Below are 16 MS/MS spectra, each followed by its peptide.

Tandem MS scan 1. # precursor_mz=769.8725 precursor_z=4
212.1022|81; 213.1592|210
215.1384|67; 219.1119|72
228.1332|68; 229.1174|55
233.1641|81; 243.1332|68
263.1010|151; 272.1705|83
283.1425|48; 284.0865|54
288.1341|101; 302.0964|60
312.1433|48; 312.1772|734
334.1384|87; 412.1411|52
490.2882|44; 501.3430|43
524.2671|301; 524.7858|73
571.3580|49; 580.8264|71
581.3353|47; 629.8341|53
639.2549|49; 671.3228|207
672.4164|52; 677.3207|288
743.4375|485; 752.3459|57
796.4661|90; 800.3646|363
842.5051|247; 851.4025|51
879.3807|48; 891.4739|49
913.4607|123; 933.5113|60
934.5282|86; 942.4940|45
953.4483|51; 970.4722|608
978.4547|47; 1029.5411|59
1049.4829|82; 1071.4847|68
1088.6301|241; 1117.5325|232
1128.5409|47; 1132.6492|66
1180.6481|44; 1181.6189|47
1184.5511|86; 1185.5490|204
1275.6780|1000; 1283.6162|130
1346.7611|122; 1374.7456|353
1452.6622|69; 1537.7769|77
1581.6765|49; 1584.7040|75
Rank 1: VLFDAVC[+57.0215]NHLNLVEGDYFGLEFPDHR
Chance of being right: 0.90
Alternative assignments: none
Modified residues: carbamidomethylation on C7
Backbone bonds with an ion: 10 of 25
Source protein: FERM, ARHGEF and pleckstrin domain-containing protein 1 (Farp1, F1LYQ8)
Residues whose order the peaks leave open: V1-L2, F3-N11, L12-V13, G15-Y17, F22-D24, H25-R26
Explained peaks: 213.1592 (b2); 284.0865 (int(EGD-H2O)); 302.0964 (int(EGD)); 312.1772 (y2); 334.1384 (int(FDA)); 412.1411 (int(C[+57.0215]NH)); 671.3228 (y5); 800.3646 (y6); 913.4607 (y7); 953.4483 (y8-NH3); 970.4722 (y8); 1117.5325 (y9); 1283.6162 (b11); 1452.6622 (y12); 1581.6765 (y13)

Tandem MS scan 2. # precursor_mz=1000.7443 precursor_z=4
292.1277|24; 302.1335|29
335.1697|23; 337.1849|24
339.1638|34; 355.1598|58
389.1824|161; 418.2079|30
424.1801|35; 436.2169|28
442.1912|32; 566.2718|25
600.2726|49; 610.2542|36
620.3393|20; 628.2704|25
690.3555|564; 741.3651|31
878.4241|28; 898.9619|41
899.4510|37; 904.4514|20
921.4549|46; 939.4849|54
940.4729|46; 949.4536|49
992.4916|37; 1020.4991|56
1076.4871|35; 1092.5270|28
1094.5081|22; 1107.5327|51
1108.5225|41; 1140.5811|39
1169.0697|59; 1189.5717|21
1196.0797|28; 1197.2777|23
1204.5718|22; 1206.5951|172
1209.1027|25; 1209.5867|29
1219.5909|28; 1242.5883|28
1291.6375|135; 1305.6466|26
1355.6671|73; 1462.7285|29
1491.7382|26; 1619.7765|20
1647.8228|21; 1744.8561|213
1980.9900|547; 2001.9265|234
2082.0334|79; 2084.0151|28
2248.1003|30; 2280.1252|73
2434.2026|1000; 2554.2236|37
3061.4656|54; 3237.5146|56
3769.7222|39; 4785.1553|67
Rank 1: TEAPAPASTIPQESWPGPTTPSPTSRPPWAVDPAFAER
Chance of being right: 0.90
Alternative assignments: none
Modified residues: none
Backbone bonds with an ion: 12 of 37
Source protein: PDZ and LIM domain protein 7 (Pdlim7, Q9Z1Z9)
Residues whose order the peaks leave open: T1-A3, P4-S8, T9-I10, P11-W15, P18-T19, P21-S22, P23-R26, P27-A30, V31-D32, P33-R38
Explained peaks: 302.1335 (b3); 337.1849 (int(APAP)); 355.1598 (int(PQE)); 442.1912 (int(PQES)); 628.2704 (int(PQESW)); 690.3555 (y6); 898.9619 (y16 2+); 904.4514 (y8); 921.4549 (b10-H2O); 939.4849 (b10); 1092.5270 (y30 3+); 1140.5811 (y21 2+); 1169.0697 (y22 2+); 1209.1027 (y23-NH3 2+); 1355.6671 (y12); 1980.9900 (y18); 2001.9265 (b20-H2O); 2082.0334 (y19); 2280.1252 (y21); 2434.2026 (y23); 3061.4656 (y28)

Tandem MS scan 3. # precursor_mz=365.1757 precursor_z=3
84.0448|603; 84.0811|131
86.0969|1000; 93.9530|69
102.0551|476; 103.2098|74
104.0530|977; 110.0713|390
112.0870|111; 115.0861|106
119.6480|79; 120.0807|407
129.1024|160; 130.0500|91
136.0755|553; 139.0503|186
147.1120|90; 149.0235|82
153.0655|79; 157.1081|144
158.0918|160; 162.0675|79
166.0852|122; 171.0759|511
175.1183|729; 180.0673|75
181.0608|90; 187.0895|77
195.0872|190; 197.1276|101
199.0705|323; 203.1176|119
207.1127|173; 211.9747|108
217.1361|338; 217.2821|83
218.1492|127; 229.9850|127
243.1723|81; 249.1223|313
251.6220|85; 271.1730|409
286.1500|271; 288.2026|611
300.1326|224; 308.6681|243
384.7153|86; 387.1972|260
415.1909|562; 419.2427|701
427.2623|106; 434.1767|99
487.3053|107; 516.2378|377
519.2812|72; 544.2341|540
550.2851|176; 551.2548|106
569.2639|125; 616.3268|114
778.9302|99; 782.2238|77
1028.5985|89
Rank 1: REEEMMIR
Chance of being right: 0.99
Alternative assignments: none
Modified residues: none
Backbone bonds with an ion: 6 of 7
Residues whose order the peaks leave open: R1-E2
Explained peaks: 84.0448 (immonium E-H2O); 86.0969 (immonium L/I); 102.0551 (immonium E); 104.0530 (immonium M); 112.0870 (immonium R-NH3); 157.1081 (y1-H2O); 158.0918 (y1-NH3); 175.1183 (y1); 271.1730 (y2-NH3); 286.1500 (b2); 288.2026 (y2); 387.1972 (a3); 415.1909 (b3); 419.2427 (y3); 516.2378 (a4); 544.2341 (b4); 550.2851 (y4)

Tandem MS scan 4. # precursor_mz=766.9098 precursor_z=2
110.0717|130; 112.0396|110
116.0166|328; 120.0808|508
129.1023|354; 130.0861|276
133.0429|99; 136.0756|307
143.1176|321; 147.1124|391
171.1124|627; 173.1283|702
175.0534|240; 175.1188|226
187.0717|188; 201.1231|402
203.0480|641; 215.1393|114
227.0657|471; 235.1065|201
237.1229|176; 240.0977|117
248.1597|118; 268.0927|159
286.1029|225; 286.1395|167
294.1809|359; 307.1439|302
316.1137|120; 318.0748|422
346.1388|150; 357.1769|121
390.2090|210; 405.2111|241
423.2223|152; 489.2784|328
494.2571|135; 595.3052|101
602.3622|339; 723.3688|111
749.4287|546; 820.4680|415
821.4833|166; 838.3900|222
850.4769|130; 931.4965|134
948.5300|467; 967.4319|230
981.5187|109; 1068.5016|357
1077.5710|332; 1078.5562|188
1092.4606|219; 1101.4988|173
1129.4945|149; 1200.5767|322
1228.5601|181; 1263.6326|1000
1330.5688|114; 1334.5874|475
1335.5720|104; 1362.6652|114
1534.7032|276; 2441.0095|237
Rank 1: VAVGEEQAFLVNTR
Chance of being right: 0.99
Alternative assignments: none
Modified residues: none
Backbone bonds with an ion: 10 of 13
Source protein: Filamin-C (Flnc, D3ZHA0)
Residues whose order the peaks leave open: V1-A2, G4-E5, N12-T13
Explained peaks: 120.0808 (immonium F); 143.1176 (a2); 171.1124 (b2); 175.1188 (y1); 286.1395 (int(VGE)); 316.1137 (int(GEE)); 357.1769 (int(AVGE)); 390.2090 (y3); 489.2784 (y4); 602.3622 (y5); 749.4287 (y6); 820.4680 (y7); 931.4965 (y8-NH3); 948.5300 (y8); 1077.5710 (y9); 1263.6326 (y11)

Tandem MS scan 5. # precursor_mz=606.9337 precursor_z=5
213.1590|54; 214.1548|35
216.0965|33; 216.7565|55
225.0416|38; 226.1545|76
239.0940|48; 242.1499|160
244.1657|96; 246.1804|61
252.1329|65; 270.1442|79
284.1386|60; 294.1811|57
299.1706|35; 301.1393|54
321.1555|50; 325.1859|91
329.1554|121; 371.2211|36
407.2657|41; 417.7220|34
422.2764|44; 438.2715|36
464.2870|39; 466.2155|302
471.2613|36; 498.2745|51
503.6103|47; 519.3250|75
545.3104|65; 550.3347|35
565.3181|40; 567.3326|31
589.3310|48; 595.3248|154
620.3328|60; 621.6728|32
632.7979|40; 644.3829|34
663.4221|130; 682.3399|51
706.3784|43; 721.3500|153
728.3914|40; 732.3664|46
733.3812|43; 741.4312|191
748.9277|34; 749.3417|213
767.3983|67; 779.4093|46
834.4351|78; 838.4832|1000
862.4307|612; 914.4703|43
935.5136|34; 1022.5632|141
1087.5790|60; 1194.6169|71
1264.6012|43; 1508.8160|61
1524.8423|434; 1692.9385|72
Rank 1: RGDHPWIPKPVQIPATSQPSPPVLGMPK
Chance of being right: 0.99
Alternative assignments: none
Modified residues: none
Backbone bonds with an ion: 14 of 27
Source protein: Microtubule-associated protein 6 (Map6, Q63560)
Residues whose order the peaks leave open: R1-D3, P5-W6, P8-K9, P10-Q12, P14-A15, T16-Q18, P19-S20, L24-M26, P27-K28
Explained peaks: 213.1590 (int(VL)); 214.1548 (int(QI-CO)); 216.0965 (int(SQ)); 226.1545 (y2-H2O); 242.1499 (int(QI)); 244.1657 (y2); 252.1329 (int(PAT-H2O)); 270.1442 (int(PAT)); 284.1386 (int(PW)); 294.1811 (int(PPV)); 325.1859 (int(PVQ)); 329.1554 (b3); 371.2211 (y7 2+); 407.2657 (int(PPVL)); 422.2764 (int(PKPV)); 438.2715 (int(PVQI)); 464.2870 (int(PPVLG)); 466.2155 (b4); 471.2613 (b12 3+); 498.2745 (int(PVLGM)); 545.3104 (y5); 550.3347 (int(PKPVQ)); 595.3248 (int(PPVLGM)); 644.3829 (y6); 663.4221 (int(PKPVQI)); 706.3784 (b12 2+); 721.3500 (a6); 741.4312 (y7); 749.3417 (b6); 834.4351 (a7); 838.4832 (y8); 862.4307 (b7); 1022.5632 (y10); 1087.5790 (b9); 1524.8423 (b13); 1692.9385 (b15)

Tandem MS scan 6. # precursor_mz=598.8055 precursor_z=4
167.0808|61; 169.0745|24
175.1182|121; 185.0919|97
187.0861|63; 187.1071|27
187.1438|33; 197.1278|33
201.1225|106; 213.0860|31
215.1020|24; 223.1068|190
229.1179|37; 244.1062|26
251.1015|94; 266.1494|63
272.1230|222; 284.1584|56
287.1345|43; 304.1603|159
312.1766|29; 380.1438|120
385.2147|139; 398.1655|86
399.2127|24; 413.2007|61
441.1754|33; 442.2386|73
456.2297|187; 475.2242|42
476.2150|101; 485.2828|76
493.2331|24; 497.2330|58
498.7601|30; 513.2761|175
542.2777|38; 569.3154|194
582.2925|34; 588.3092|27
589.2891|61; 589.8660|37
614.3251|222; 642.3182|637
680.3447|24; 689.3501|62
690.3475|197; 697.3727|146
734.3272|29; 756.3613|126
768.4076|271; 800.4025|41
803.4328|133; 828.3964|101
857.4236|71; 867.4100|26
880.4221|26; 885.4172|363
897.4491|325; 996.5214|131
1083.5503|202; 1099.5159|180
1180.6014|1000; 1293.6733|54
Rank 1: RIDGAEWGVDLPSVEAQLGSHR
Chance of being right: 0.99
Alternative assignments: none
Modified residues: none
Backbone bonds with an ion: 18 of 21
Source protein: Plectin (Plec, P30427)
Residues whose order the peaks leave open: R1-D3, V9-D10
Explained peaks: 167.0808 (int(PS-H2O)); 175.1182 (y1); 185.0919 (int(PS)); 187.1071 (int(SV)); 201.1225 (int(ID-CO)); 215.1020 (int(VD)); 229.1179 (int(ID)); 244.1062 (int(WG)); 266.1494 (int(PSV-H2O)); 272.1230 (int(GVD)); 284.1584 (int(PSV)); 312.1766 (y2); 385.2147 (b3); 399.2127 (y3); 413.2007 (int(DLPS)); 442.2386 (b4); 456.2297 (y4); 485.2828 (a5); 498.7601 (y9 2+); 513.2761 (b5); 542.2777 (y10 2+); 569.3154 (y5); 582.2925 (y11-NH3 2+); 614.3251 (a6); 642.3182 (b6); 680.3447 (y6-NH3); 697.3727 (y6); 768.4076 (y7); 800.4025 (a7); 828.3964 (b7); 857.4236 (a8); 867.4100 (b8-H2O); 880.4221 (y8-NH3); 885.4172 (b8); 897.4491 (y8); 996.5214 (y9); 1083.5503 (y10); 1099.5159 (b10); 1180.6014 (y11)

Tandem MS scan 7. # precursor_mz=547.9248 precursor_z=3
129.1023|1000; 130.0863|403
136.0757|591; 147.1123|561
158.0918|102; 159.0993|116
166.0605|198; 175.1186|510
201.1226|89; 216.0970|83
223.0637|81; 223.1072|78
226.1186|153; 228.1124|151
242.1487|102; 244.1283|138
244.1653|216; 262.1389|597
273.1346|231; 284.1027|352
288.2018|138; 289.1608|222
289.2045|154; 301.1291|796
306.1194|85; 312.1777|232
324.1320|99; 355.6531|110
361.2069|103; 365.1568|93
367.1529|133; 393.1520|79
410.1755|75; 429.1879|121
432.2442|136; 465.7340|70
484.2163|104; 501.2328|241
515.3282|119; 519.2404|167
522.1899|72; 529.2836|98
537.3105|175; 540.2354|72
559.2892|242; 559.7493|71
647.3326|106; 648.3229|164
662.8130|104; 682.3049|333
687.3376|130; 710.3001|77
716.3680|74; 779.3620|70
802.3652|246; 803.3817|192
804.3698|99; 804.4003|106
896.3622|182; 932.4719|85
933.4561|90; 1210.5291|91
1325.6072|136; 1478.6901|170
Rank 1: YHQSGHEGVTNAVDK
Chance of being right: 0.99
Alternative assignments: none
Modified residues: none
Backbone bonds with an ion: 10 of 14
Source protein: CD151 antigen (Cd151, Q9QZA6)
Residues whose order the peaks leave open: S4-H6, E7-G8, T10-N11
Explained peaks: 129.1023 (y1-H2O); 130.0863 (y1-NH3); 136.0757 (immonium Y); 147.1123 (y1); 201.1226 (int(VT)); 216.0970 (int(QS)); 244.1283 (y2-H2O); 262.1389 (y2); 273.1346 (a2); 301.1291 (b2); 306.1194 (int(GHE-H2O)); 324.1320 (int(GHE)); 355.6531 (b6 2+); 361.2069 (y3); 410.1755 (int(HQSG)); 429.1879 (b3); 432.2442 (y4); 647.3326 (y6); 662.8130 (y13-NH3 2+); 682.3049 (b13-NH3 2+); 710.3001 (b6); 896.3622 (b8); 932.4719 (y9); 1210.5291 (b11); 1478.6901 (y14)

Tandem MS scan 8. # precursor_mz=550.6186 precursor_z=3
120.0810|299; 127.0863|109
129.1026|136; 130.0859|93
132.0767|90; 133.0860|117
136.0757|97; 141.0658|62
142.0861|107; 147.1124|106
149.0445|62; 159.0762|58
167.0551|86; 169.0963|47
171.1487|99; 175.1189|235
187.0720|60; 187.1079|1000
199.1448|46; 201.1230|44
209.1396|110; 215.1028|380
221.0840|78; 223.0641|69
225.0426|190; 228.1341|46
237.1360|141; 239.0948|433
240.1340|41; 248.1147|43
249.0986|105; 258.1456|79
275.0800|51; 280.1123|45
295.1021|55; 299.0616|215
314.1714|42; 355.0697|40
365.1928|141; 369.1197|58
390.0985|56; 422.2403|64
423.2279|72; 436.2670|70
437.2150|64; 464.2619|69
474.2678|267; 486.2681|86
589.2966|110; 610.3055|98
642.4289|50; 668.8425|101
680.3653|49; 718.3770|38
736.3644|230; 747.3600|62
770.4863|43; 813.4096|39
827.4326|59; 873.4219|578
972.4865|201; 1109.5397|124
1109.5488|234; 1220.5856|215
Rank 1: DVVVQHVHFDGLER
Chance of being right: 0.99
Alternative assignments: none
Modified residues: none
Backbone bonds with an ion: 9 of 13
Source protein: Sorting and assembly machinery component 50 homolog (Samm50, Q6AXV4)
Residues whose order the peaks leave open: D1-V2, V4-Q5, G11-E13
Explained peaks: 120.0810 (immonium F); 171.1487 (int(VV-CO)); 175.1189 (y1); 187.1079 (a2); 199.1448 (int(VV)); 209.1396 (int(HV-CO)); 215.1028 (b2); 228.1341 (int(VQ)); 237.1360 (int(HV)); 314.1714 (b3); 365.1928 (int(VQH)); 437.2150 (y7 2+); 464.2619 (int(VVQH)); 474.2678 (y4); 589.2966 (y5); 610.3055 (y10-H2O 2+); 668.8425 (y11 2+); 718.3770 (y12 2+); 736.3644 (y6); 873.4219 (y7); 972.4865 (y8); 1109.5488 (y9); 1220.5856 (y10-NH3)

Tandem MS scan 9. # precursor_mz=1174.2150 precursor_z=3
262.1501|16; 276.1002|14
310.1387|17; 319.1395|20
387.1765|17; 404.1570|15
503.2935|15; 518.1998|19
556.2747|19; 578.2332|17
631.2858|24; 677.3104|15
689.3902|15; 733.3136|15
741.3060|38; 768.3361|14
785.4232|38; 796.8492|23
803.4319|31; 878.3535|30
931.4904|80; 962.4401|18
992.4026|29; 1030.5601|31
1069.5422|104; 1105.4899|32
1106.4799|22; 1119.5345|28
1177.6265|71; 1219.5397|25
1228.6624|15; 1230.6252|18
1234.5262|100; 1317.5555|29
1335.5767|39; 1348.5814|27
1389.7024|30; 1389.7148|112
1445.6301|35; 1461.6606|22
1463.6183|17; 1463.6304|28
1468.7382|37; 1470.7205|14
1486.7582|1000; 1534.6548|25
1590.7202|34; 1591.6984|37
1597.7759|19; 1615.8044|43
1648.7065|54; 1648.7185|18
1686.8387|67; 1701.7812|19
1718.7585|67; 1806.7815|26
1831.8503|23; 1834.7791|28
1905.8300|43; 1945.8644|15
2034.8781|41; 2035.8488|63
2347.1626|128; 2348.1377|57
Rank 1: GGYHYYHNLETQAGGWAEPPDFVQNSVQLSR
Chance of being right: 0.99
Alternative assignments: none
Modified residues: none
Backbone bonds with an ion: 22 of 30
Source protein: IQ motif containing GTPase activating protein 1 (Iqgap1, A0A8I6AJK7)
Residues whose order the peaks leave open: G1-Y5, P20-D21, S26-V27, Q28-L29, S30-R31
Explained peaks: 262.1501 (y2); 310.1387 (int(PPD)); 503.2935 (y4); 556.2747 (int(PPDFV)); 578.2332 (b5); 689.3902 (y6); 741.3060 (b6); 785.4232 (y7-H2O); 803.4319 (y7); 878.3535 (b7); 931.4904 (y8); 992.4026 (b8); 1030.5601 (y9); 1105.4899 (b9); 1106.4799 (b20-NH3 2+); 1177.6265 (y10); 1234.5262 (b10); 1317.5555 (b11-H2O); 1335.5767 (b11); 1389.7148 (y12); 1445.6301 (b12-H2O); 1463.6304 (b12); 1468.7382 (y13-H2O); 1486.7582 (y13); 1534.6548 (b13); 1591.6984 (b14); 1597.7759 (y14-H2O); 1615.8044 (y14); 1648.7185 (b15); 1686.8387 (y15); 1834.7791 (b16); 1905.8300 (b17); 2034.8781 (b18)

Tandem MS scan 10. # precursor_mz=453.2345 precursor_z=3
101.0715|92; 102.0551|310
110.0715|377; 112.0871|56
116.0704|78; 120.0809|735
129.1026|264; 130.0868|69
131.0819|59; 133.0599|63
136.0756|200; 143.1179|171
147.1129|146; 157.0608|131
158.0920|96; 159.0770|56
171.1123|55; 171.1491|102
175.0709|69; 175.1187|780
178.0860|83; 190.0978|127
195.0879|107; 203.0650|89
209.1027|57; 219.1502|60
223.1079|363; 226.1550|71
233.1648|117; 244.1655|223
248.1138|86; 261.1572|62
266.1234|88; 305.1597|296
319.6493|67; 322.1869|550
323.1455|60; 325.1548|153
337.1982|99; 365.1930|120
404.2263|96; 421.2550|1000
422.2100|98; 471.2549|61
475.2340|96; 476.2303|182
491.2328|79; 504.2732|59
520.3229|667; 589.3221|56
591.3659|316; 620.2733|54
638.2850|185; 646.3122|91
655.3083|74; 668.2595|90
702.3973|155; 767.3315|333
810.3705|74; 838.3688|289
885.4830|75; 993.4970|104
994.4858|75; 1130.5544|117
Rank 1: VGAHGSEEAVVFR
Chance of being right: 0.99
Alternative assignments: none
Modified residues: none
Backbone bonds with an ion: 9 of 12
Source protein: Cytoskeleton-associated protein 4 (Ckap4, D3ZH41)
Residues whose order the peaks leave open: V1-A3, S6-E7
Explained peaks: 102.0551 (immonium E); 110.0715 (immonium H); 112.0871 (immonium R-NH3); 120.0809 (immonium F); 129.1026 (a2); 143.1179 (int(AV-CO)); 158.0920 (y1-NH3); 171.1123 (int(AV)); 175.1187 (y1); 195.0879 (int(HG)); 209.1027 (int(AH)); 266.1234 (int(GAH)); 305.1597 (y2-NH3); 319.6493 (b7 2+); 322.1869 (y2); 323.1455 (int(GAHG)); 337.1982 (a4); 365.1930 (b4); 404.2263 (y3-NH3); 421.2550 (y3); 422.2100 (b5); 491.2328 (b6-H2O); 520.3229 (y4); 591.3659 (y5); 620.2733 (b7-H2O); 638.2850 (b7); 702.3973 (y6-H2O); 767.3315 (b8); 810.3705 (a9); 838.3688 (b9); 993.4970 (y9); 1130.5544 (y10)

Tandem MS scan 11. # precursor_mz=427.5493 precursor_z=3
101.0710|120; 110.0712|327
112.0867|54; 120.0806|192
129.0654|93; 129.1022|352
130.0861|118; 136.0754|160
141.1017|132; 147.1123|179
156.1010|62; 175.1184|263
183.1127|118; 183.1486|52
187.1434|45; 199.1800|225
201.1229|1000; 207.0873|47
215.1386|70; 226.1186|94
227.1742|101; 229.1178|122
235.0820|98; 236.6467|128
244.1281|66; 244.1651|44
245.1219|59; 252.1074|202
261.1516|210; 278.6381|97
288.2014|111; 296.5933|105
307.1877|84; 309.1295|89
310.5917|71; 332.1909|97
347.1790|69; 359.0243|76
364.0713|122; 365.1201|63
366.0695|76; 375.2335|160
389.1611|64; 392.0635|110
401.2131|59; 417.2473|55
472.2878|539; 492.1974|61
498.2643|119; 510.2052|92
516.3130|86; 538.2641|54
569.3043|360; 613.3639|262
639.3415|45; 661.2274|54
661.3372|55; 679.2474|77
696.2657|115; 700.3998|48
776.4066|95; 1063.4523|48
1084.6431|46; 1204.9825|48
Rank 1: NHGNSADLPLSR
Chance of being right: 0.99
Alternative assignments: none
Modified residues: none
Backbone bonds with an ion: 8 of 11
Residues whose order the peaks leave open: N1-H2, N4-S5, L10-S11
Explained peaks: 110.0712 (immonium H); 112.0867 (immonium R-NH3); 175.1184 (y1); 235.0820 (b2-NH3); 236.6467 (y4 2+); 245.1219 (y2-NH3); 252.1074 (b2); 309.1295 (b3); 375.2335 (y3); 472.2878 (y4); 492.1974 (b5-H2O); 510.2052 (b5); 679.2474 (b7-NH3); 696.2657 (b7); 700.3998 (y6)

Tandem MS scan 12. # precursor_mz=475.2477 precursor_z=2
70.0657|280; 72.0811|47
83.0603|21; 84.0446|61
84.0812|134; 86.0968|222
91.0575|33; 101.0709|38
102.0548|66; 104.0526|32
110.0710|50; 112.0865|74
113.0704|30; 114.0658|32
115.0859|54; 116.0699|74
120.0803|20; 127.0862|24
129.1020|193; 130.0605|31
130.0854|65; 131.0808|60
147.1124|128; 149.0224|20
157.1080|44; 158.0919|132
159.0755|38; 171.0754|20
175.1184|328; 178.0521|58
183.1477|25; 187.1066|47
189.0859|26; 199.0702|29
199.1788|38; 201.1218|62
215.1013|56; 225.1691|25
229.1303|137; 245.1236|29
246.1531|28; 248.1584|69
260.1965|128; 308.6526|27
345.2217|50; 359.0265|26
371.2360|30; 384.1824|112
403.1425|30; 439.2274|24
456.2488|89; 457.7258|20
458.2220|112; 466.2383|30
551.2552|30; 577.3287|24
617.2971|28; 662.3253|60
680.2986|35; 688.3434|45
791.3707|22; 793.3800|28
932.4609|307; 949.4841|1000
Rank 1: RLESMASR
Chance of being right: 0.99
Alternative assignments: none
Modified residues: none
Backbone bonds with an ion: 6 of 7
Residues whose order the peaks leave open: S4-M5
Explained peaks: 84.0446 (immonium E-H2O); 86.0968 (immonium L/I); 102.0548 (immonium E); 104.0526 (immonium M); 112.0865 (immonium R-NH3); 157.1080 (y1-H2O); 158.0919 (y1-NH3); 175.1184 (y1); 245.1236 (y2-NH3); 371.2360 (a3); 466.2383 (precursor-H2O 2+); 551.2552 (y5); 617.2971 (b5); 680.2986 (y6); 688.3434 (b6); 793.3800 (y7); 949.4841 (precursor)

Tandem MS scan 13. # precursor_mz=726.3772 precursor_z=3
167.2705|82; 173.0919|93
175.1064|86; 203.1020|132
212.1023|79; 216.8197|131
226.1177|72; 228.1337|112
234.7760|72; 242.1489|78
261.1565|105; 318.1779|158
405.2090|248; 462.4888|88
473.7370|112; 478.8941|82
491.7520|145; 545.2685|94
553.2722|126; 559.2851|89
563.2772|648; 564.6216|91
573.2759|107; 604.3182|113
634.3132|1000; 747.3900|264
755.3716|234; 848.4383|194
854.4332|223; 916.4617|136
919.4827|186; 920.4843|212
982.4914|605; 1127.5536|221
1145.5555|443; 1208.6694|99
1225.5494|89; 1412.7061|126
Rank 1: TTSSQHLVQYLATIAGTSGNK
Chance of being right: 0.99
Alternative assignments: none
Modified residues: none
Backbone bonds with an ion: 13 of 20
Source protein: Unconventional myosin-XVIIIa (Myo18a, D3ZFD0)
Residues whose order the peaks leave open: S3-L7, G16-T17, N20-K21
Explained peaks: 173.0919 (int(AT)); 175.1064 (a2); 203.1020 (b2); 228.1337 (int(VQ)); 242.1489 (int(IAG)); 261.1565 (y2); 318.1779 (y3); 405.2090 (y4); 491.7520 (b9 2+); 545.2685 (y6-H2O); 563.2772 (y6); 573.2759 (b10 2+); 634.3132 (y7); 747.3900 (y8); 755.3716 (b7); 848.4383 (y9); 854.4332 (b8); 919.4827 (y10); 920.4843 (y10 M+1); 982.4914 (b9); 1127.5536 (b10-H2O); 1145.5555 (b10); 1412.7061 (b13-H2O)

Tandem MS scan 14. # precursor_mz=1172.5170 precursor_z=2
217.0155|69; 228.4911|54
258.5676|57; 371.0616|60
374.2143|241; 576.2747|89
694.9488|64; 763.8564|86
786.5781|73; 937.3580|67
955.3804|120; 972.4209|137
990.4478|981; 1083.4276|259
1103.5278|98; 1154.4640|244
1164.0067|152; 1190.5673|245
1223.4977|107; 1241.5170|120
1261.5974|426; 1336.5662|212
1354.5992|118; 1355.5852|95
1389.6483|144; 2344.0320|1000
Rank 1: [-17.0265]-QASSSSAESHQASLPSTESDQAR
Chance of being right: 0.90
Alternative assignments: none
Modified residues: cyclisation to pyroglutamate on the N-terminus
Backbone bonds with an ion: 8 of 22
Residues whose order the peaks leave open: Q1-S9, P15-E18, S19-D20, Q21-R23
Explained peaks: 374.2143 (y3); 576.2747 (y5); 763.8564 (y14 2+); 937.3580 (b10-H2O); 955.3804 (b10); 972.4209 (y9-H2O); 990.4478 (y9); 1083.4276 (b11); 1103.5278 (y10); 1154.4640 (b12); 1164.0067 (precursor-NH3 2+); 1190.5673 (y11); 1223.4977 (b13-H2O); 1241.5170 (b13); 1261.5974 (y12); 1336.5662 (b14-H2O); 1354.5992 (b14); 1389.6483 (y13); 2344.0320 (precursor)

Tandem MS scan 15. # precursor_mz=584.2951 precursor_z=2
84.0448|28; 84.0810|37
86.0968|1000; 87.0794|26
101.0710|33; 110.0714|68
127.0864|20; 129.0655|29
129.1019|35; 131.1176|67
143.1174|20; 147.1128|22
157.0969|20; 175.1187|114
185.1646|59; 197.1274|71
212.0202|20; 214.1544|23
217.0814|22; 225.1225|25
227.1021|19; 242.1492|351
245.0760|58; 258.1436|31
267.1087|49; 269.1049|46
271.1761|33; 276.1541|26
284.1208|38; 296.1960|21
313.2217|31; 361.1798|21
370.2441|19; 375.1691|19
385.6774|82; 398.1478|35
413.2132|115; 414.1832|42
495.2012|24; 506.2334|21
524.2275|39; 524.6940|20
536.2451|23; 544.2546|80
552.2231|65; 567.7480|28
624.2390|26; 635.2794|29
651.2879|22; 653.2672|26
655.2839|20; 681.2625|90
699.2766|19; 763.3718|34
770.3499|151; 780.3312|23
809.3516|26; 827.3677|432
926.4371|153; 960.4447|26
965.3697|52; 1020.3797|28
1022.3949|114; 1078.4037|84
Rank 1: AGLVGPEMHEK
Chance of being right: 0.99
Alternative assignments: none
Modified residues: none
Backbone bonds with an ion: 8 of 10
Residues whose order the peaks leave open: A1-G2, P6-E7
Explained peaks: 84.0448 (immonium E-H2O); 84.0810 (immonium K-NH3); 86.0968 (immonium L/I); 101.0710 (a2); 110.0714 (immonium H); 129.0655 (b2); 129.1019 (y1-H2O); 147.1128 (y1); 157.0969 (int(VG)); 214.1544 (a3); 227.1021 (int(PE)); 242.1492 (b3); 258.1436 (y2-H2O); 267.1087 (int(HE)); 269.1049 (int(MH)); 276.1541 (y2); 284.1208 (int(GPE)); 385.6774 (y6 2+); 398.1478 (int(EMH)); 413.2132 (y3); 414.1832 (y7 2+); 495.2012 (int(PEMH)); 544.2546 (y4); 624.2390 (int(PEMHE)); 655.2839 (y5-H2O); 770.3499 (y6); 809.3516 (y7-H2O); 827.3677 (y7); 926.4371 (y8)

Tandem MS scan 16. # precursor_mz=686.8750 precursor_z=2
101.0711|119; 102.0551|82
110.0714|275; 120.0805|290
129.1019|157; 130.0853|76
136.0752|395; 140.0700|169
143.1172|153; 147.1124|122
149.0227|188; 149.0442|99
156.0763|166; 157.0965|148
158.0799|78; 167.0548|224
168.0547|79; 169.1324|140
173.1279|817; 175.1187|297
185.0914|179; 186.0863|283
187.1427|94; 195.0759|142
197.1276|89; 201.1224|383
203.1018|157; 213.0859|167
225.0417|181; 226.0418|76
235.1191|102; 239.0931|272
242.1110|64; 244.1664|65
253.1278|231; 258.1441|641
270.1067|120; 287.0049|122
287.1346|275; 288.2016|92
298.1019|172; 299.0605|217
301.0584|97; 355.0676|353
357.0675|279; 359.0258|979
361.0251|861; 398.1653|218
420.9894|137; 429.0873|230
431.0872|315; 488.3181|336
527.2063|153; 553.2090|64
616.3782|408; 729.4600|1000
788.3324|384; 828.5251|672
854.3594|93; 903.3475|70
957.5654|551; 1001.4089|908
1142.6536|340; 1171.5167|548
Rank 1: ETGQEVLQSLIR
Chance of being right: 0.99
Alternative assignments: none
Modified residues: none
Backbone bonds with an ion: 8 of 11
Source protein: Chromodomain helicase DNA binding protein 2 (Chd2, A0A0G2KA92)
Residues whose order the peaks leave open: E1-T2, G3-Q4, S9-L10
Explained peaks: 101.0711 (immonium Q); 102.0551 (a1); 175.1187 (y1); 203.1018 (a2); 213.0859 (b2-H2O); 270.1067 (b3-H2O); 287.1346 (int(TGQ)); 288.2016 (y2); 398.1653 (b4-H2O); 488.3181 (y4); 527.2063 (b5-H2O); 616.3782 (y5); 729.4600 (y6); 828.5251 (y7); 957.5654 (y8); 1142.6536 (y10)

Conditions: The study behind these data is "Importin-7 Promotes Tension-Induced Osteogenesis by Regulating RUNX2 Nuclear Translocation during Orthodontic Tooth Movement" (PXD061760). Origin (species): Rattus norvegicus. Digested with trypsin. The experiment used Q Exactive as its mass spectrometer. Fragment peaks have been charge-reduced to 1+ wherever their charge could be determined.